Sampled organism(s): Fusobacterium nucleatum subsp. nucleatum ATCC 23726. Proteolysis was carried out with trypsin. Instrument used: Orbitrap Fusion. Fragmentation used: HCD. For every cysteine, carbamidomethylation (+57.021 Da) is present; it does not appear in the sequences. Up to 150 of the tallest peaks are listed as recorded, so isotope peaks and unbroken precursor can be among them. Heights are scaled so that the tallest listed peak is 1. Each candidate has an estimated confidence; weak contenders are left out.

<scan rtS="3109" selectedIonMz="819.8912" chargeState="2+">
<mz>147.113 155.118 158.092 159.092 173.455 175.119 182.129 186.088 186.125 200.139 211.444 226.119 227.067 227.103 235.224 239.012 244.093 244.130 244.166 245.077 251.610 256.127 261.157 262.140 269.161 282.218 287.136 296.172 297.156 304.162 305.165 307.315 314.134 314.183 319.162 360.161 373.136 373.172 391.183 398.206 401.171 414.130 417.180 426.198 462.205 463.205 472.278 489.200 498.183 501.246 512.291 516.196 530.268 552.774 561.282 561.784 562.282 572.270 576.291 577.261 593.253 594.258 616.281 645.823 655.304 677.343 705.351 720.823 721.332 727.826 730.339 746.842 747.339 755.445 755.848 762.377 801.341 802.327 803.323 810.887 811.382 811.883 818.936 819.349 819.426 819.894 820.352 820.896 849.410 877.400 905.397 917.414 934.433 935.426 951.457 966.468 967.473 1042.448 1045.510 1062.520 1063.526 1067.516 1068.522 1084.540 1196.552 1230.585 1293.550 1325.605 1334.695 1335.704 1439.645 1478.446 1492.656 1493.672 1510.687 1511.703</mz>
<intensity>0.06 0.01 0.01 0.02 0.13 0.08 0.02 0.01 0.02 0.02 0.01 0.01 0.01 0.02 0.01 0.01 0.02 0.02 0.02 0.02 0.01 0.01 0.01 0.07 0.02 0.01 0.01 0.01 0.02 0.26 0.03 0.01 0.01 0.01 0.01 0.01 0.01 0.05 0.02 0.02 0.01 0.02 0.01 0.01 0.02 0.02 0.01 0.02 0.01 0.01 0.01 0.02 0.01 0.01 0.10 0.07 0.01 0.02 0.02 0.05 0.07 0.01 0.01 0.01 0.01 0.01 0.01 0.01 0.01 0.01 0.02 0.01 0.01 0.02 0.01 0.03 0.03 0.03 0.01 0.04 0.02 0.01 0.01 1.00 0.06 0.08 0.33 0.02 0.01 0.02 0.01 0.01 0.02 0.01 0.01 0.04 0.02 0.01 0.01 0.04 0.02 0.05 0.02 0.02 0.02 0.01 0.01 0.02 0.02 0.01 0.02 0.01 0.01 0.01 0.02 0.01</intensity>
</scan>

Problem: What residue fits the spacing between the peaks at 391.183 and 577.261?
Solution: The step is 186.078; tryptophan (W) has residue mass 186.079 and matches it.

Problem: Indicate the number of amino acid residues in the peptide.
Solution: 14 residues in total.

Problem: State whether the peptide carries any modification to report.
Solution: The answer is no.

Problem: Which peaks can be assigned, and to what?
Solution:
147.113	y1
159.092	imm(W)
182.129	b2-H2O
200.139	b2
244.130	y2-H2O
262.140	y2
296.172	b3-H2O
297.156	b3-NH3
314.183	b3
373.136	NEE internal
373.172	y3-H2O
391.183	y3
426.198	b4-NH3
501.246	GKWE internal
572.270	b5
577.261	y4
616.281	b11-NH3++
655.304	b6-H2O
705.351	y5
730.339	b7
746.842	b13++
747.339	b13++ M+1
755.848	y13++
762.377	y6
810.887	precursor-H2O++
811.382	precursor-H2O++ M+1
811.883	precursor-H2O++ M+2
819.894	precursor++
849.410	a8
877.400	b8
917.414	b9-NH3
934.433	b9
966.468	y8
967.473	y8 M+1
1045.510	b10-NH3
1062.520	b10
1063.526	b10 M+1
1067.516	y9
1068.522	y9 M+1
1196.552	y10
1230.585	b11-H2O
1325.605	y11
1439.645	y12
1492.656	b13
1493.672	b13 M+1
1510.687	y13

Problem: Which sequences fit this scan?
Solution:
* KANEETGFGKWEDK	99%

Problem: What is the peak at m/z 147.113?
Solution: m/z 147.113 is y1: the last residue (K), charge 1+.

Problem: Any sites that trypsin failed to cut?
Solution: The number of missed sites is 2: after K1 and K10.